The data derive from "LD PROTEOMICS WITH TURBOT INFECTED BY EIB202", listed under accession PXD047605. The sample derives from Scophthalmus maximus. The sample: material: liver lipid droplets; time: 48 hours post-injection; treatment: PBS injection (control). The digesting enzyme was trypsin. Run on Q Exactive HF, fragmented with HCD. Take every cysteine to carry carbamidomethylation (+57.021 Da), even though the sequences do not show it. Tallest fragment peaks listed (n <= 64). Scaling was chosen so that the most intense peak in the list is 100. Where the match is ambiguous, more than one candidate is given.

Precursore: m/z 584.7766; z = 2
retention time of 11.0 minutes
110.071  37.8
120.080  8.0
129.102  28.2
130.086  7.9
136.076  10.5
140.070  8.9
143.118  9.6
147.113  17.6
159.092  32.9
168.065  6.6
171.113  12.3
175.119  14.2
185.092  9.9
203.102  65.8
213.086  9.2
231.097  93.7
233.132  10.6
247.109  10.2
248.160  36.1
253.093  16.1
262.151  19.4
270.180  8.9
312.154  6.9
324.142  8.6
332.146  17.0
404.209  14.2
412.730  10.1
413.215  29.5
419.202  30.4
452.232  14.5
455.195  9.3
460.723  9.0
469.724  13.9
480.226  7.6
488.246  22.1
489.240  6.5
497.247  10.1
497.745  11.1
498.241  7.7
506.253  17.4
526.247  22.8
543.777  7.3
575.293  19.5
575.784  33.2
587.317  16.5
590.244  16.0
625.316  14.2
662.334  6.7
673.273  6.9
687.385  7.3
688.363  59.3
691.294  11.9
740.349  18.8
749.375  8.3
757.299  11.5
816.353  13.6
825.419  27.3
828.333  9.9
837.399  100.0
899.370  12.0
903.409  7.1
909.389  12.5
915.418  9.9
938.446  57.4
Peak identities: y1 147.113; y2 248.160; y4 526.247; y5 625.316; y6 740.349; y7 837.399; y7++ 419.202; y8 938.446; y8++ 469.724; b2 231.097; b3 332.146; y1-H2O 129.102; y1-NH3 130.086; y8-H2O++ 460.723; b2-H2O 213.086; a2 203.102; internal PDV 312.154; internal PDVYD 590.244; internal PDVYDT 691.294; immonium Y 136.076
Putative IDs:
- TETPDVYDTK: highly likely, 90%
Formula: C50H77N11O21
Calculated mass: 1167.5295 Da
Intensity explained: 48%
Cleavages seen: 7 of 9
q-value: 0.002
Residues whose order the peaks leave open: T1-E2, Y7-D8